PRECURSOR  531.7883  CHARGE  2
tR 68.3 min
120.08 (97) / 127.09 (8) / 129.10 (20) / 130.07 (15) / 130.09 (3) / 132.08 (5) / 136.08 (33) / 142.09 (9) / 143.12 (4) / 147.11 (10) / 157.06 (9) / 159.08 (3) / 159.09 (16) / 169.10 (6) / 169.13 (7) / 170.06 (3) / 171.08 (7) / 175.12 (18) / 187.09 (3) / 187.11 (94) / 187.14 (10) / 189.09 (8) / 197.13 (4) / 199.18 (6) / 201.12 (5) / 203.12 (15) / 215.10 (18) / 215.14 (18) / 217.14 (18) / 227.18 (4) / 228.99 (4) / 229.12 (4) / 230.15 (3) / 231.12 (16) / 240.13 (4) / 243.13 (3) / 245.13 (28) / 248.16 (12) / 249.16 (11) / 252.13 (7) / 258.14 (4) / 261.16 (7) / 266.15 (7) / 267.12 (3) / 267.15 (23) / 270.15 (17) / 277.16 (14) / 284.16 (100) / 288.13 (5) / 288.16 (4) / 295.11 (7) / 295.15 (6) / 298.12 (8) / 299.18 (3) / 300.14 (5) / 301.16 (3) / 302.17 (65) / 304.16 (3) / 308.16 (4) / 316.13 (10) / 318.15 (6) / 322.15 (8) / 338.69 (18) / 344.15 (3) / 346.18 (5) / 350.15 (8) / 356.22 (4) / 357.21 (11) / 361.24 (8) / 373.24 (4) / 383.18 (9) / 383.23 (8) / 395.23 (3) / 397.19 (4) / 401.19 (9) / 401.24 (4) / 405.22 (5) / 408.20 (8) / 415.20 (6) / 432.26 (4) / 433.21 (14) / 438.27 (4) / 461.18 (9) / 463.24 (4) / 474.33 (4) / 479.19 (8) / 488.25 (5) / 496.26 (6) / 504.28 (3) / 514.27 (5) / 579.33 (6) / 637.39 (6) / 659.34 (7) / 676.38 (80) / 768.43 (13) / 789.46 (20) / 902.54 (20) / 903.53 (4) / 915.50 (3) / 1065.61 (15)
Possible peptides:
* FFMYLLTK - very strong
Modifications: none; Formula: C54H79N9O11S; Mass error: +0.1 ppm; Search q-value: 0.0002; Observed mass: 1061.562 Da
Peak identities:
m/z 147.11: y1
m/z 248.16: y2
m/z 361.24: y3
m/z 474.33: y4
m/z 637.39: y5
m/z 768.43: y6
m/z 915.50: y7
m/z 295.15: b2
m/z 129.10: y1-H2O
m/z 130.09: y1-NH3
m/z 230.15: y2-H2O
m/z 267.15: a2
m/z 120.08: Imm-F
m/z 136.08: Imm-Y

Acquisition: Conditions of this sample: organism: Metallosphaera javensis; material: whole cells; treatment: none (host monoculture). enzyme=trypsin. Note that the data were acquired on Orbitrap Exploris 480 with HCD fragmentation.